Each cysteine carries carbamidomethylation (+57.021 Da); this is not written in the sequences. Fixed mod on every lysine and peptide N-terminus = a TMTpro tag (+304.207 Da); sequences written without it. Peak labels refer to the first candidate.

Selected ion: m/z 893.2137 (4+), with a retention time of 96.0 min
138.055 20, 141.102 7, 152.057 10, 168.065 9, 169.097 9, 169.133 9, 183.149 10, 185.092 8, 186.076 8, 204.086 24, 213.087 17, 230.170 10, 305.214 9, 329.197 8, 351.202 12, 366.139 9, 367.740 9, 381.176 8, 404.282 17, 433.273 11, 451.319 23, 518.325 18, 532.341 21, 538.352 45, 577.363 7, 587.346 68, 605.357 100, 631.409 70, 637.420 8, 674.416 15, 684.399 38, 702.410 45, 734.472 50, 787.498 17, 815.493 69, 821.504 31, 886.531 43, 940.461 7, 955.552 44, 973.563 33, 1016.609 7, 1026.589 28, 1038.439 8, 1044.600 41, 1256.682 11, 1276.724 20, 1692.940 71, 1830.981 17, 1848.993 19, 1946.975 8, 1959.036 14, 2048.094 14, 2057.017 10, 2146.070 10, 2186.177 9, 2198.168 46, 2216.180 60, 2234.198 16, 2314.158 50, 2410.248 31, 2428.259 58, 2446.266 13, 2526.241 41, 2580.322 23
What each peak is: 451.319 (y1 +K), 538.352 (y2 +S), 637.420 (y3 +V), 734.472 (y4 +P), 367.740 (y4++), 821.504 (y5 +S), 1276.724 (y9), 1692.940 (y12 +PYR), 1946.975 (y14 +SS(ph)), 2146.070 (y16 +AQ), 2314.158 (y18 +PA), 2526.241 (y20 +PD), 404.282 (b1 +V), 518.325 (b2 +N), 605.357 (b3 +S), 702.410 (b4 +P), 815.493 (b5 +L), 886.531 (b6 +A), 973.563 (b7 +S), 1044.600 (b8 +A), 1256.682 (b10 +PD), 1848.993 (y14-H3PO4), 2057.017 (y15-H2O), 2048.094 (y16-H3PO4), 2216.180 (y18-H3PO4), 2428.259 (y20-H3PO4), 587.346 (b3-H2O), 684.399 (b4-H2O), 955.552 (b7-H2O), 1026.589 (b8-H2O), 577.363 (a3), 674.416 (a4), 787.498 (a5), 1016.609 (a8), 141.102 (internal AP-CO), 169.097 (internal AP), 185.092 (internal SP), 213.087 (internal PD), 381.176 (internal APDP), 305.214 (whole tag)
Rank 1: VNSPLASAPDPAAQSS(ph)PYRPQMVSPVSK
Posterior probability: 0.85
Other possibilities: VNSPLASAPDPAAQS(ph)SPYRPQMVSPVSK (prob. 0.10)
Elemental formula: C141[13C]14H252N37[15N]4O50PS; Error: +0.3 ppm; Bonds covered: 18 of 27; Protein: GOLD domain-containing protein (Tmed8, A0ABK0M1P8); Protein positions: 49-76; Species: Rattus norvegicus; Neutral mass: 3568.826 Da

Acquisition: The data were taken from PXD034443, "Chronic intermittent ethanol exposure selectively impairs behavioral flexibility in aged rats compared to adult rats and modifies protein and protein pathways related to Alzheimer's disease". The sample derives from Rattus norvegicus. Experimental condition: material: hippocampus; time: young adult (8 weeks old at start); extract: phosphopeptide enrichment; tmt mix: ethanol gavage and water gavage rats; fraction: 10. Proteolysis was carried out with trypsin. The measurements were made on Q Exactive HF.